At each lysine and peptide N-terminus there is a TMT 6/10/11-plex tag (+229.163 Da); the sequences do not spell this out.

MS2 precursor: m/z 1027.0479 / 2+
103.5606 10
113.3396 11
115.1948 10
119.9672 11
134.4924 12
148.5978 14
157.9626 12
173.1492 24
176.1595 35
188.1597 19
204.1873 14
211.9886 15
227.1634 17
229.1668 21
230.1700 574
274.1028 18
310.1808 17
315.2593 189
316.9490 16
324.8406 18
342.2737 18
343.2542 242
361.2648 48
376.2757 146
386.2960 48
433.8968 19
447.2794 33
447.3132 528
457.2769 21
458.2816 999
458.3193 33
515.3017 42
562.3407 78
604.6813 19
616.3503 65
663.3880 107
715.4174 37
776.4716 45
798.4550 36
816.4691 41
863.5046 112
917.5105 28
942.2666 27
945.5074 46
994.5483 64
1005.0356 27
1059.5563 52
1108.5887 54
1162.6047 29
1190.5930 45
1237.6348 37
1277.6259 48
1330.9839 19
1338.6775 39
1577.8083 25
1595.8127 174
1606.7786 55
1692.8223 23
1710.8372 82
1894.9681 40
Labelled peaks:
| m/z | ion |
|---|---|
| 230.1700 | tag ion |
| 274.1028 | internal N[Deamidated]GT |
| 315.2593 | a1 |
| 343.2542 | b1 |
| 376.2757 | y1 |
| 447.3132 | y2 |
| 458.2816 | b2 |
| 515.3017 | b3 |
| 562.3407 | y3 |
| 616.3503 | b4 |
| 663.3880 | y4 |
| 715.4174 | b5 |
| 776.4716 | y5 |
| 798.4550 | b6-H2O |
| 816.4691 | b6 |
| 863.5046 | y6 |
| 917.5105 | a7 |
| 945.5074 | b7 |
| 994.5483 | y7 |
| 1059.5563 | b8 |
| 1108.5887 | y8 |
| 1162.6047 | a9 |
| 1190.5930 | b9 |
| 1237.6348 | y9 |
| 1277.6259 | b10 |
| 1338.6775 | y10 |
| 1577.8083 | y13-H2O |
| 1595.8127 | y13 |
| 1606.7786 | b13 |
| 1692.8223 | y14-H2O |
| 1710.8372 | y14 |
Interpretation: IN[Deamidated]GTVTENMSLTDAK (prob. 99%)
Mods: deamidation on N2; Formula: C81[13C]8H151N19[15N]2O31S; Monoisotopic mass: 2052.0815 Da; Error: -0.1 ppm; Matched intensity: 87%; Bond coverage: 14 of 14; Protein match: Tight junction protein 1 (TJP1, O97758); Residues: 231-245; Species: Canis lupus

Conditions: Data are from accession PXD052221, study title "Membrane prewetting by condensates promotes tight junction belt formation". In terms of species, the sample is from Canis lupus familiaris. Sample conditions: strain: MDCK-II. Proteins were subjected to digestion with trypsin. The instrument in this experiment was Orbitrap Fusion Lumos.